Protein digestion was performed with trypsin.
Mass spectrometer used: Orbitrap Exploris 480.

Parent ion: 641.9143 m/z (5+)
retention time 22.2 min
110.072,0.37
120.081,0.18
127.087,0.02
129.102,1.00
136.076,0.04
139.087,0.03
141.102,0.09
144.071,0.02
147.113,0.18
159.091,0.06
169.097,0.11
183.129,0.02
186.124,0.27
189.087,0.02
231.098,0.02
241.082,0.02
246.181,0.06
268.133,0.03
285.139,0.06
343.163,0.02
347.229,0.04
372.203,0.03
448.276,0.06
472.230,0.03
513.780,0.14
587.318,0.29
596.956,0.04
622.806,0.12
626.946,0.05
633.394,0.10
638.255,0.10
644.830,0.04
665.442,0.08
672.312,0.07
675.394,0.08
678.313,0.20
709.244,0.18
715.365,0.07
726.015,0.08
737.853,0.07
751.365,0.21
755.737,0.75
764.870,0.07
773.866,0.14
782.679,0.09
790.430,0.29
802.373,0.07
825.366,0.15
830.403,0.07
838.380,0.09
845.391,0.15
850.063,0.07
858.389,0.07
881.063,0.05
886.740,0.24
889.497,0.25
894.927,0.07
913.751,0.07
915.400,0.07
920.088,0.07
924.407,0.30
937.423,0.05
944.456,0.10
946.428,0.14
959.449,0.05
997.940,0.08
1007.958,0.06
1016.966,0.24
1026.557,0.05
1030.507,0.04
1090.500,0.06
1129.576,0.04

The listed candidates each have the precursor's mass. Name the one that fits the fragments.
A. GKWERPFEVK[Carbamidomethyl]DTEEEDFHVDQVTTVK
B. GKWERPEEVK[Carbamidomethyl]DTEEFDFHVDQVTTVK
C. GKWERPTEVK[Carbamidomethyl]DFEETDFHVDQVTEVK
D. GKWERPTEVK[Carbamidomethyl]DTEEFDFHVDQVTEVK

Answer A: GKWERPFEVK[Carbamidomethyl]DTEEEDFHVDQVTTVK.

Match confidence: 85%
Marked peaks:
110.072: imm H
120.081: imm F
129.102: y1-H2O
147.113: y1
159.091: imm W
169.097: b2-NH3
186.124: b2
231.098: internal-TE
246.181: y2
343.163: internal-VDQ
347.229: y3
372.203: b3
448.276: y4
472.230: internal-WER
513.780: y9^2
587.318: y10^2
596.956: b14^3
644.830: y11^2
675.394: y6
678.313: b16^3
715.365: b11^2
726.015: y18^3
764.870: y13-H2O^2
773.866: y13^2
790.430: y7
830.403: b13^2
889.497: y8
894.927: b14^2
920.088: b22^3
937.423: y16-H2O^2
946.428: y16^2
959.449: b15^2
1007.958: b16-H2O^2
1016.966: b16^2
1026.557: y9
1030.507: b8
1090.500: b17^2
1129.576: b9